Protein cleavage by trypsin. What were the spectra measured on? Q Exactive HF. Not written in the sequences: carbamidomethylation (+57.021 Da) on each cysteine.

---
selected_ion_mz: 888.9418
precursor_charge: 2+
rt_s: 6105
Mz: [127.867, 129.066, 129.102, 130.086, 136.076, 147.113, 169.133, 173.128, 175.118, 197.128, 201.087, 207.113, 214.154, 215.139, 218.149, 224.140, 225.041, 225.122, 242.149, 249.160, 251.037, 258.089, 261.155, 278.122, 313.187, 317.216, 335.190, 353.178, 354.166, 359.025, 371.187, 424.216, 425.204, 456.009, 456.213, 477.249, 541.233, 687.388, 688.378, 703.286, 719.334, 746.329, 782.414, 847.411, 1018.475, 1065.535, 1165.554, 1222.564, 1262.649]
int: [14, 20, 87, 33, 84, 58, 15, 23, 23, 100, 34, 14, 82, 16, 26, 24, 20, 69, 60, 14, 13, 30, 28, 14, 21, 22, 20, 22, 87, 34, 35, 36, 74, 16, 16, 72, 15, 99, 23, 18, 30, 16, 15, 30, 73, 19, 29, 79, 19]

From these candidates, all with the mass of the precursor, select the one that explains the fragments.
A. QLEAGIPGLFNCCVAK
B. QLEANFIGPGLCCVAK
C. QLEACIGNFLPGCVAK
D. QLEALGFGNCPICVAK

Answer: D, QLEALGFGNCPICVAK. Ion matches (b and y): 7 for A, 6 for B, 6 for C and 10 for D.

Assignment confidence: 99%
Identified fragments:
  147.11 y1
  218.15 y2
  317.22 y3
  477.25 y4
  687.39 y6
  847.41 y7
  1018.48 y9
  1222.56 y11
  242.15 b2
  371.19 b3
  129.10 y1-H2O
  130.09 y1-NH3
  224.14 b2-H2O
  225.12 b2-NH3
  353.18 b3-H2O
  354.17 b3-NH3
  424.22 b4-H2O
  425.20 b4-NH3
  214.15 a2
  201.09 int(EA)
  258.09 int(CP)